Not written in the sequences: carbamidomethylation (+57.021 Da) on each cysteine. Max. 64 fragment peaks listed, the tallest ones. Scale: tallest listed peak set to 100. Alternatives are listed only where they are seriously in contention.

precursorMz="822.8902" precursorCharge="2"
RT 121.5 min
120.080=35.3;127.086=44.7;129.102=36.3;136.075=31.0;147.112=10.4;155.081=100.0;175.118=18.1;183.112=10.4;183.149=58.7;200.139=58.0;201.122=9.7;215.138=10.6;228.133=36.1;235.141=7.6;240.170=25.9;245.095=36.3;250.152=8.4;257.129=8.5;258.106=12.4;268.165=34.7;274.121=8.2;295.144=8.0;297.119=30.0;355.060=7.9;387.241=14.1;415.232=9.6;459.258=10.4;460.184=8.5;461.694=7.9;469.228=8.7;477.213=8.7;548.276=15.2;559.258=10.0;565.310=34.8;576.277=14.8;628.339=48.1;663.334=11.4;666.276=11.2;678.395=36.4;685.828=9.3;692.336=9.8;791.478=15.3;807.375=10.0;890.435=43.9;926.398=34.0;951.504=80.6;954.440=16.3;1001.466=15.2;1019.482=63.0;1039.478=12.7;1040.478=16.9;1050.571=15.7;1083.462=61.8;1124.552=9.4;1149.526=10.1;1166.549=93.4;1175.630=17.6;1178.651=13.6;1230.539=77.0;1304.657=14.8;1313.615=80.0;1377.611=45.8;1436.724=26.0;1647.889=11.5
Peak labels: 120.080 imm(F); 127.086 a2; 155.081 b2; 175.118 y1; 240.170 a3; 250.152 b3-H2O; 268.165 b3; 387.241 a4; 415.232 b4; 628.339 y5-CH4SO; 692.336 y5; 890.435 y7-CH4SO; 954.440 y7; 1019.482 y8-CH4SO; 1083.462 y8; 1166.549 y9-CH4SO; 1230.539 y9; 1313.615 y10-CH4SO; 1377.611 y10
Top hit: GPIFFEFDM[Oxidation]EQIR 99%
Mods: oxidation on M9; Chemical formula: C76H109N17O22S; Mass error: +0.3 ppm

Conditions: Source species: Mytilus edulis. Sample conditions: material: digestive gland mitochondria; extract: phosphoprotein enrichment; treatment: hypoxia-reoxygenation (10 min anoxia, 15 min reoxygenation). Protease used: trypsin. The instrument was Q Exactive.